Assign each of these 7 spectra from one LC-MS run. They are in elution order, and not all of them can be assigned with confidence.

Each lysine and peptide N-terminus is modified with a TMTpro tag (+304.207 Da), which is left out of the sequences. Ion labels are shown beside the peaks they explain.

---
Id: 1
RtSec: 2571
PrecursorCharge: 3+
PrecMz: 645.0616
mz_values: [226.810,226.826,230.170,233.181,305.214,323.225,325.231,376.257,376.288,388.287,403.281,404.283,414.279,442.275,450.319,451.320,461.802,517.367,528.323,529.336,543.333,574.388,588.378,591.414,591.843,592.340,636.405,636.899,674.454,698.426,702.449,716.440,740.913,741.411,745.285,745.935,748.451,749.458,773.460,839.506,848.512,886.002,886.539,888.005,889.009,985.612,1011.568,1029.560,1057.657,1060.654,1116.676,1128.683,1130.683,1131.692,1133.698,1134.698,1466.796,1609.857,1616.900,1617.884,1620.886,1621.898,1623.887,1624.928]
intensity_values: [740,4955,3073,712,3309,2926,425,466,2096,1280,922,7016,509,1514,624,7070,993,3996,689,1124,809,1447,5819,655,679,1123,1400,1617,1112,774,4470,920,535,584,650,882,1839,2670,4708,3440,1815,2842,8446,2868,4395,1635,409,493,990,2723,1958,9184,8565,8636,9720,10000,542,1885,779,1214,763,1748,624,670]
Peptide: no confident match

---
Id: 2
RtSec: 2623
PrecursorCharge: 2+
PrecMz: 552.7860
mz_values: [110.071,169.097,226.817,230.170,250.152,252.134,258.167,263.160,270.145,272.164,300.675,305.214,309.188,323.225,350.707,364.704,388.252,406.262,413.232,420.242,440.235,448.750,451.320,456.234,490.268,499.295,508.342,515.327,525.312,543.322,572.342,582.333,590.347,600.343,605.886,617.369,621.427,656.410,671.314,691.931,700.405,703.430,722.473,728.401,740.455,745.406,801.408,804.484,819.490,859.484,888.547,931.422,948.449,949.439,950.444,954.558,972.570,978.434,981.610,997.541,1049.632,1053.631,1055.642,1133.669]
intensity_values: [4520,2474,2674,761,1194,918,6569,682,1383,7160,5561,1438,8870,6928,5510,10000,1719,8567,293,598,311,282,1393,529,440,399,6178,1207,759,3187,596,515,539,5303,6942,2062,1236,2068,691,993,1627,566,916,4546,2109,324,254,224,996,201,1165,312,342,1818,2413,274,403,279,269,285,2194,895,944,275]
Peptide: unknown

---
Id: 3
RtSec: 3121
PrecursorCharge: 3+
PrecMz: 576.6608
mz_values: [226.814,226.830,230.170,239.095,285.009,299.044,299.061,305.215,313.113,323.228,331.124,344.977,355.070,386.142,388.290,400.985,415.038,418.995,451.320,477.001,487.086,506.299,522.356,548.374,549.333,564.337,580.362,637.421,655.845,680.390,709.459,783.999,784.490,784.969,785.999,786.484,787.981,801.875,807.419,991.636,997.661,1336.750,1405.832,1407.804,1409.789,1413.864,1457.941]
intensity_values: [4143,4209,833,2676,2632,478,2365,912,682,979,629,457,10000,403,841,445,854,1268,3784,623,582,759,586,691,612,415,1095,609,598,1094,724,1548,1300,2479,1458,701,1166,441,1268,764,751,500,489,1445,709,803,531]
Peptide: no peptide assigned

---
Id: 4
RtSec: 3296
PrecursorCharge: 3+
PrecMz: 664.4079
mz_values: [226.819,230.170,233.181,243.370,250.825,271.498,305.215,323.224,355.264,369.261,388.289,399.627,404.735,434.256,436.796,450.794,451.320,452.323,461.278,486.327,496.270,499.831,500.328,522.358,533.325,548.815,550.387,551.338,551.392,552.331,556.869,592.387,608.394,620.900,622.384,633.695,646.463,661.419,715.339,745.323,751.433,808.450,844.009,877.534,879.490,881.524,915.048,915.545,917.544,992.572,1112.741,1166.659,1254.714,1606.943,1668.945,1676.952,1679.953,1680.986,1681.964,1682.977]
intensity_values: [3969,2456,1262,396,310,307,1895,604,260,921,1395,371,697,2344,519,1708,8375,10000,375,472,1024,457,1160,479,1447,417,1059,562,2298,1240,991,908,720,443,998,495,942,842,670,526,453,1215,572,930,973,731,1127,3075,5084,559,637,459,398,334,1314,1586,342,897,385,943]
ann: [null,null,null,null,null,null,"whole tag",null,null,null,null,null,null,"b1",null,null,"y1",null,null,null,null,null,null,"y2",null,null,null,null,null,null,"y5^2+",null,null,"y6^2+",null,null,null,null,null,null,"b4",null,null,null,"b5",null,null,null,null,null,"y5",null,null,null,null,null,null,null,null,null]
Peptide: ELFGQKGTAK
Est. probability: 70%

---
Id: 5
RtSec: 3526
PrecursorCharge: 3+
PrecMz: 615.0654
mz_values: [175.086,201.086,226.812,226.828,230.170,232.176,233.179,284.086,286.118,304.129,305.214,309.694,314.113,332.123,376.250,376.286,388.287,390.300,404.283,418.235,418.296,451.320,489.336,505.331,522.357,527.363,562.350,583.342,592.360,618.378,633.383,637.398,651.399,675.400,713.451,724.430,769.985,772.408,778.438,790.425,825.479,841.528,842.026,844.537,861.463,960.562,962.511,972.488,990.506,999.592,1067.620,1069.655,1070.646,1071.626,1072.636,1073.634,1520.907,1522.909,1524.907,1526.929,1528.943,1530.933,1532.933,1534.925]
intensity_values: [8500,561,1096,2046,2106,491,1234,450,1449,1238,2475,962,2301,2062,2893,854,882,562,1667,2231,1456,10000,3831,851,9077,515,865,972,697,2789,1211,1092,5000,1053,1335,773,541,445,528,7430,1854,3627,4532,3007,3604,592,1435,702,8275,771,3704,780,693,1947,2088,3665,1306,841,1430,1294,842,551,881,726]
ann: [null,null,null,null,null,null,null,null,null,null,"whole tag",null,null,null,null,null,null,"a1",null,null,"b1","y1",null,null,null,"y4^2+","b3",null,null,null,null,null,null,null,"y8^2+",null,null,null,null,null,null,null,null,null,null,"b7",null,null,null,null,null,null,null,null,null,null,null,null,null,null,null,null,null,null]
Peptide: LGSVEVAKK
Est. probability: 60%

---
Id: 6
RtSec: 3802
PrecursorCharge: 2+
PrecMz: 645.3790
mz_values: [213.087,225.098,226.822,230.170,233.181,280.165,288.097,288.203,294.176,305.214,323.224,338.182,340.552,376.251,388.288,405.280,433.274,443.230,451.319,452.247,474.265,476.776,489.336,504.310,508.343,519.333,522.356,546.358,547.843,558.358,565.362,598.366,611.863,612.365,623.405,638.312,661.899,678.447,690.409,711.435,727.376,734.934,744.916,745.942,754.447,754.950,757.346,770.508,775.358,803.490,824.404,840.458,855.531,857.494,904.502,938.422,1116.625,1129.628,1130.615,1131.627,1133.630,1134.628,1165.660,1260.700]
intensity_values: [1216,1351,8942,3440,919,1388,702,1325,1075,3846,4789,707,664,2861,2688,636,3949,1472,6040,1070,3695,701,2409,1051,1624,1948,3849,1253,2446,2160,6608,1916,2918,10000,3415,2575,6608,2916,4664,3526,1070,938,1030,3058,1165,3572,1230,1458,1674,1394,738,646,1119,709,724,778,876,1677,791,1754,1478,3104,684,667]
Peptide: unidentified

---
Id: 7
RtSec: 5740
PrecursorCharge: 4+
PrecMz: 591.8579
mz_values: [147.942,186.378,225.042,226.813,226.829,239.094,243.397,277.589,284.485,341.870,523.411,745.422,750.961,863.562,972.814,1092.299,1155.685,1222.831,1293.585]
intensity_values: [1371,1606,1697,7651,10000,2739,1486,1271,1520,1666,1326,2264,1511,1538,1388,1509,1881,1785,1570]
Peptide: unassigned

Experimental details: The sample comes from Bdellovibrio bacteriovorus HD100. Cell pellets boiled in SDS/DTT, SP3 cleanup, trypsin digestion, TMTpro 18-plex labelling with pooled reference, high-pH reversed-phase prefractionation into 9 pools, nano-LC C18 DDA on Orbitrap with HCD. The protease here was trypsin. Instrument used: Orbitrap Fusion Lumos.